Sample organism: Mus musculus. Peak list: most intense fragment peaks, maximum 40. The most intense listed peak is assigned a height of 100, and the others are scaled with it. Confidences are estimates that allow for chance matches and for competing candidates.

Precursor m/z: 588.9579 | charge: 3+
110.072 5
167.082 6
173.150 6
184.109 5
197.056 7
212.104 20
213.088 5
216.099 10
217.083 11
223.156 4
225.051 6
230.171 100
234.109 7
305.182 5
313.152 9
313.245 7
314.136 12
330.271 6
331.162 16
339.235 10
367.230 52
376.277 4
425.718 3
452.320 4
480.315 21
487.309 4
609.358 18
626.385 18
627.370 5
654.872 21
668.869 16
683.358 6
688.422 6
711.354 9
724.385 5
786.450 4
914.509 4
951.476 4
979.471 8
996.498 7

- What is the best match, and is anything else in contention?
  (+229.16)-HLEVY(+79.97)QET(+79.97)K(+229.16)
Assignment confidence: 90%

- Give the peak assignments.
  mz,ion
230.171,intact tag
367.230,b1
480.315,b2
609.358,b3
339.235,a1
110.072,imm. H
305.182,b3^2+
452.320,a2
376.277,y1

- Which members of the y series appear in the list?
  y1.

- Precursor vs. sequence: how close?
  Error in ppm: +12.3 (calculated m/z 588.9507).

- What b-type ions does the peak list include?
  b1, b2 and b3.

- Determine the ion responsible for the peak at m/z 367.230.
  The identity of the m/z 367.230 peak is b1: the first residue (H), charge 1+.